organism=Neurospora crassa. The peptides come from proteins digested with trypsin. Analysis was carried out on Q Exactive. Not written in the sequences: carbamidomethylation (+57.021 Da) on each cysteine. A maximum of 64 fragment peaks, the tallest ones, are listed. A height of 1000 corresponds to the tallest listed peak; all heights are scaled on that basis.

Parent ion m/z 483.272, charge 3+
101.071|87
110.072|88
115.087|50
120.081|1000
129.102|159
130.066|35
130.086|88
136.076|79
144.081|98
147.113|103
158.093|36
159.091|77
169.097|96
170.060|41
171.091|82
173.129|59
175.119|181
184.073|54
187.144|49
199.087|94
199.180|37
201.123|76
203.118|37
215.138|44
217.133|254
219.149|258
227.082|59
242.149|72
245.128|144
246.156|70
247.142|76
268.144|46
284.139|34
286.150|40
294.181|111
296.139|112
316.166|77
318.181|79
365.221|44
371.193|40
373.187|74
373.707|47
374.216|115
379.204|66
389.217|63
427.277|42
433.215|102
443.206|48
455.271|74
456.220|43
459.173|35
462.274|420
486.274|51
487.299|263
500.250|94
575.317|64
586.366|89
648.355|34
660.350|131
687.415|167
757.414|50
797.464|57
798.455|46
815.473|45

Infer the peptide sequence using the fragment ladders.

The precursor's neutral mass is 1446.794 Da, given m/z 483.272 and charge 3+.

Here is the y series, read from the C-terminus and starting from water plus a proton (19.018):
y1 175.119: +156.101 = R
y3 374.216: +199.097 = a gap that could be A + Q
y4 487.299: +113.083 = L/I
y5 586.366: +99.067 = V
y6 687.415: +101.049 = T
y7 815.473: +128.058 = Q
Gap from the last y ion to MH+: 632.33 = a gap that this step does not resolve

b ladder from the N-terminus, baseline proton = 1.007:
b2 247.142: +246.135 = a gap that could be F + V
b3 318.181: +71.039 = A
b4 389.217: +71.036 = A
b5 486.274: +97.057 = P

The complement of y 815.473 lies 147.06 from b 486.274: F

The steps fix [gap 246.135]AAPFQTVL[gap 199.097]R, where a mass stands for residues that they leave open. Any L could be I.

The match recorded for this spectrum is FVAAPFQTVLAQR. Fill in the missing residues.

FV weighs 246.137, for the gap of 246.135.
AQ weighs 199.096, for the gap of 199.097.
Total: 1446.798 Da calculated, 1446.794 Da from the precursor.

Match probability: 0.99
Matched peaks:
imm. F	120.081
y4	487.299
a2	219.149
y1	175.119
y6	687.415
y3	374.216
y5	586.366
imm. Q	101.071
b3	318.181
int(APF)	316.166
b2	247.142
int(PFQ)	373.187
int(VAA)	242.149
b4	389.217
y7-H2O	797.464
b5	486.274
y7	815.473
y2-NH3	286.150
y1-NH3	158.093